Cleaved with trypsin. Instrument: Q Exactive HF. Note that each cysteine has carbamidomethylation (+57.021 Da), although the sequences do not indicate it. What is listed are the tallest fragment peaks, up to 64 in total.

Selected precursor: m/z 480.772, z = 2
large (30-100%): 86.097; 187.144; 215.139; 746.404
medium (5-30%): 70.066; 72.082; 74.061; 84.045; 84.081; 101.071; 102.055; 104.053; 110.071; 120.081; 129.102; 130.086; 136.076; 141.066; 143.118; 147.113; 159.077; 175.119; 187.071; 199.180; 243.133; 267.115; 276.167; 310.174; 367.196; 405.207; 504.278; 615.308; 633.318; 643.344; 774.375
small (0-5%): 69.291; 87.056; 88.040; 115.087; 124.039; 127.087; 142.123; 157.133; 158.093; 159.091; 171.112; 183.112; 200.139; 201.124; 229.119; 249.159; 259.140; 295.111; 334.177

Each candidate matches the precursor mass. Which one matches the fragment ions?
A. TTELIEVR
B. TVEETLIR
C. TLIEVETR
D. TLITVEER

Option C, TLIEVETR. Counting the matched b and y ions gives 1 for A, 2 for B, 7 for C and 4 for D.

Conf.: firm
Matched peaks:
a2: 187.144
L/I immonium: 86.097
y6: 746.404
b2: 215.139
y5: 633.318
y2: 276.167
y4: 504.278
y1: 175.119
V immonium: 72.082
E-H2O immonium: 84.045
int(IE): 243.133
E immonium: 102.055
a1: 74.061
y5-H2O: 615.308
y3: 405.207
y2-NH3: 259.140
y1-NH3: 158.093
int(EV-CO): 201.124
int(EV): 229.119